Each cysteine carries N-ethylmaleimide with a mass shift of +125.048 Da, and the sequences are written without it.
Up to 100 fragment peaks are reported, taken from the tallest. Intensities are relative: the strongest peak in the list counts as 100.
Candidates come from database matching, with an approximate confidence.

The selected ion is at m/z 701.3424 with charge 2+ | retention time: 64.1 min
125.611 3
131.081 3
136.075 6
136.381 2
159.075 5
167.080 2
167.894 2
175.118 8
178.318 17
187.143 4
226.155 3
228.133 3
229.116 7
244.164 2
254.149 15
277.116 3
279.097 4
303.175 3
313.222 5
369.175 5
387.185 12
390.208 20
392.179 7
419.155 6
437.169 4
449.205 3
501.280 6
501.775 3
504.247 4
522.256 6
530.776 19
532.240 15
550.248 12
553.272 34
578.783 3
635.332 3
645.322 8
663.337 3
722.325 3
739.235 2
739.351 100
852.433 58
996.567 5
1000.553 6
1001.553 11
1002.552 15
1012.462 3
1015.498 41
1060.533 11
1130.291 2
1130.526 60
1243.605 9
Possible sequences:
- GTIDYIWYSQR: confident, 99%
Theoretical neutral mass: 1400.6725 Da
Bond coverage: 9 of 10
Precursor neutral mass: 1400.670 Da
Residues whose order the peaks leave open: G1-T2
Marked peaks:
131.081  a2+
136.075  Imm-Y
159.075  b2+
175.118  y1+
229.116  int(ID)
244.164  a3+
254.149  b3-H2O+
279.097  int(DY)
303.175  y2+
369.175  b4-H2O+
387.185  b4+
390.208  y3+
392.179  int(IDY)
522.256  a5+
532.240  b5-H2O+
550.248  b5+
553.272  y4+
645.322  b6-H2O+
663.337  b6+
722.325  y5-NH3+
739.351  y5+
852.433  y6+
1012.462  b8+
1015.498  y7+
1130.526  y8+
1243.605  y9+

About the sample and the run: Organisms in this study: Yarrowia lipolytica and Rhodotorula toruloides. Conditions of this sample: strain: IFO0880; material: cells; method: label-free data-dependent acquisition, Orbitrap Fusion Lumos. Proteins were digested with trypsin. Fragmentation | HCD.